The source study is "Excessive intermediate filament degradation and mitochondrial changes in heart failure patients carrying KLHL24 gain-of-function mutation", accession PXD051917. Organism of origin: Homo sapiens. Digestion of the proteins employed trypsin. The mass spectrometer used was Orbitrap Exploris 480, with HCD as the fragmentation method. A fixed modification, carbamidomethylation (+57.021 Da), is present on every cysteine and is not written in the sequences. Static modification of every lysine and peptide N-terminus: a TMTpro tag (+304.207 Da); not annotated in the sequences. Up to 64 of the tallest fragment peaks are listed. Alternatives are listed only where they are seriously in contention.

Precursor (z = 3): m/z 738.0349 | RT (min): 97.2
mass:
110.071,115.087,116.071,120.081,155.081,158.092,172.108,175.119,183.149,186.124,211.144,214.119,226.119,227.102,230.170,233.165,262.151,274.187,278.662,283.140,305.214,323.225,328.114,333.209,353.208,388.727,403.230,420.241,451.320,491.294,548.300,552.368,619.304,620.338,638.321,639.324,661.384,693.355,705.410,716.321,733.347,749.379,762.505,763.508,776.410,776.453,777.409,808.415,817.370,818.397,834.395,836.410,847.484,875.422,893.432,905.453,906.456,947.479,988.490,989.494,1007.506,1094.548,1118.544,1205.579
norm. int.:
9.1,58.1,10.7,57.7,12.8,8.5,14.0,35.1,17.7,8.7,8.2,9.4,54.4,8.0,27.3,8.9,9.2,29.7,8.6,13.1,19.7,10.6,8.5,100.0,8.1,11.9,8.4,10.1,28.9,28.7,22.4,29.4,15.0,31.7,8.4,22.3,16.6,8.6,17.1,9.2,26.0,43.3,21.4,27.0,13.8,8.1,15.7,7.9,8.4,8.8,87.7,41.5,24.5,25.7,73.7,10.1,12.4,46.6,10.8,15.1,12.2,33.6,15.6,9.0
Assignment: WEESGPQFITNSEEVR (prob. 99%)
PTMs: only the fixed ones
Chemical formula: C91[13C]7H147N23[15N]2O33
Precursor error: +2.7 ppm
Explained intensity: 53%
Backbone bonds with an ion: 13 of 15
From protein: Mitotic spindle assembly checkpoint protein MAD2A (MAD2L1, Q13257)
Residues: 167-182
Organism: Homo sapiens
Labelled peaks: y7 (834.40), b5 (893.43), immonium F (120.08), int. PQ (226.12), y8 (947.48), b3 (749.38), b4 (836.41), y1 (175.12), y9 (1094.55), b2 (620.34), y2 (274.19), b1 (491.29), y6 (733.35), b5-18 (875.42), intact tag (305.21), b7 (1118.54), y5 (619.30), int. GPQ (283.14), int. GP (155.08), y6-17 (716.32), y10-17 (1205.58), b4-18 (818.40), y1-17 (158.09), y7-17 (817.37), y3 (403.23), a4 (808.42)
Another precursor seems to contribute: DQLDETVNVEPLTK (3+, m/z 737.08): y1 (451.32), b2 (548.30), y2 (552.37), b3 (661.38), y4 (762.51), b4 (776.41), b5 (905.45)